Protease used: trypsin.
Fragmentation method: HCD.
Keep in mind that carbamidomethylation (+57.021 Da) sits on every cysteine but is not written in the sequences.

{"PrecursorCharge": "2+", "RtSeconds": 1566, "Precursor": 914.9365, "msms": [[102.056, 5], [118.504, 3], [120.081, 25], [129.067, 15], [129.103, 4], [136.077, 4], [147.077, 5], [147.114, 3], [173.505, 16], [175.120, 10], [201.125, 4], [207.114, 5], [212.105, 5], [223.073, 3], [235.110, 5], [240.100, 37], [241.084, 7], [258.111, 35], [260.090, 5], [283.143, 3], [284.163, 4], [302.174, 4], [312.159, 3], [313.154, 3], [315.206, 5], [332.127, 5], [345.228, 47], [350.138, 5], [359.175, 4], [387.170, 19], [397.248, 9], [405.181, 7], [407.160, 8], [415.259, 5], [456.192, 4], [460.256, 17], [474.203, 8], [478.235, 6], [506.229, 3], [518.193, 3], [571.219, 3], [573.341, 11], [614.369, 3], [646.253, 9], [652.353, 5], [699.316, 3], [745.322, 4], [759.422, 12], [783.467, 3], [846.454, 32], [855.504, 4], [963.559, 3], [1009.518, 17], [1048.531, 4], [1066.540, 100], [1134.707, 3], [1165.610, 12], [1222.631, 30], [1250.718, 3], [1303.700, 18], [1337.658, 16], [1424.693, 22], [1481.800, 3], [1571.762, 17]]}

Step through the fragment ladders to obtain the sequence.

The uncharged mass of the precursor at m/z 914.9365 (2+) is 1827.858 Da.

y-ion series, C-terminus onward, starting at 19.018 (water plus a proton):
y1 175.120: +156.102 = R
y3 345.228: +170.108 = a gap that may be A + V, or G + L/I (this step gives no order)
y4 460.256: +115.028 = D
y5 573.341: +113.085 = L/I
y6 759.422: +186.081 = W
y7 846.454: +87.032 = S
y8 1009.518: +163.064 = Y
y9 1066.540: +57.022 = G
y10 1165.610: +99.070 = V
y11 1222.631: +57.021 = G
y12 1337.658: +115.027 = D
y13 1424.693: +87.035 = S
y14 1571.762: +147.069 = F
The whole peptide (MH+) lies 257.10 above the last y ion, matching a gap that may be A + W, or E + Q (this step gives no order)

From a start of one proton (1.007), the b ions read from the N-terminal end:
b2 258.111: +257.104 = a gap that may be A + W, or E + Q (this step gives no order)
b3 405.181: +147.070 = F

Partial sequence: [gap 257.104]FSDGVGYSWLD[gap 170.108]R. L is written for L/I.

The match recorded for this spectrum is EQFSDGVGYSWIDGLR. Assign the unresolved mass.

Gap 257.104 -> EQ (257.101)
Gap 170.108 -> GL (170.106)
The peptide's calculated mass is 1827.843 Da.

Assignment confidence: 99%
Identified fragments: 175.120: y1 +R, 345.228: y3 +GL, 460.256: y4 +D, 573.341: y5 +I, 759.422: y6 +W, 846.454: y7 +S, 1009.518: y8 +Y, 1066.540: y9 +G, 1165.610: y10 +V, 1222.631: y11 +G, 1337.658: y12 +D, 1424.693: y13 +S, 1571.762: y14 +F, 258.111: b2 +EQ, 405.181: b3 +F, 1048.531: y9-18, 240.100: b2-18, 241.084: b2-17, 387.170: b3-18, 474.203: b4-18, 646.253: b6-18, 745.322: b7-18, 102.056: a1, 207.114: int FS-28, 235.110: int FS, 260.090: int SDG, 332.127: int FSD-18, 350.138: int FSD, 407.160: int FSDG, 120.081: imm. F, 136.077: imm. Y